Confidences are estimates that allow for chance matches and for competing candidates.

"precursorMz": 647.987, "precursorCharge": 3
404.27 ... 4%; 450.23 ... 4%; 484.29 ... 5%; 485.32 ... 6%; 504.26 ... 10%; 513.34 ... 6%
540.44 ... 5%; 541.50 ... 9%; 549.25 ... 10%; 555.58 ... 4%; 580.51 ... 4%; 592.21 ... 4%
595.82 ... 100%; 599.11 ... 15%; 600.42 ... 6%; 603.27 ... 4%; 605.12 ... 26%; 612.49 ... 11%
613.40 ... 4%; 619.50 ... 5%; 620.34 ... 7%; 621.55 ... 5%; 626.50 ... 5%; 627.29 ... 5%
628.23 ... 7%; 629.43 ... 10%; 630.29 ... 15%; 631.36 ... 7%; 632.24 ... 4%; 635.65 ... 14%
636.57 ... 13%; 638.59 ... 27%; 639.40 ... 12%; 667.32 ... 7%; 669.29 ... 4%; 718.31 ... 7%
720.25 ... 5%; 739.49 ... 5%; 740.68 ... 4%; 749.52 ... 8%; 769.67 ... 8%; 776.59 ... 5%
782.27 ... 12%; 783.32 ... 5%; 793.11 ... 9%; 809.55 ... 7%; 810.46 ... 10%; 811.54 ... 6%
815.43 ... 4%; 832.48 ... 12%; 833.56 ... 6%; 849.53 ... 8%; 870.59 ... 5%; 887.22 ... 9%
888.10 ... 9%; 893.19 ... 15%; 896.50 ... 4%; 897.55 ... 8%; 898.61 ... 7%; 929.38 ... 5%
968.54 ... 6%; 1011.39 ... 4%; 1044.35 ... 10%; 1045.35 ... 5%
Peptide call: GKYSEVFEAVNITNNEK
Posterior probability: 99%
Modified residues: none
Elemental formula: C85H132N22O30
Matched intensity: 11%
Cleavages seen: 5 of 16
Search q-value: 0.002
Protein match: non-specific serine/threonine protein kinase (CGI_10009680, K1PUX5)
Location: 46-62
Organism: Magallana gigas
Fragment ions:
504.26  y4
605.12  y5
718.31  y6
832.48  y7
833.56  y7 isotope
1011.39  b9

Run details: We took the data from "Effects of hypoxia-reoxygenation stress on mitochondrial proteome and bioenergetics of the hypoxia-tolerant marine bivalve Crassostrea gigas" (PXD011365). Sample: Magallana gigas. Sample details: material: gill mitochondria; extract: phosphoprotein-enriched mitochondrial proteins. Protease used: trypsin. Fragment m/z values are accurate only to about 0.5.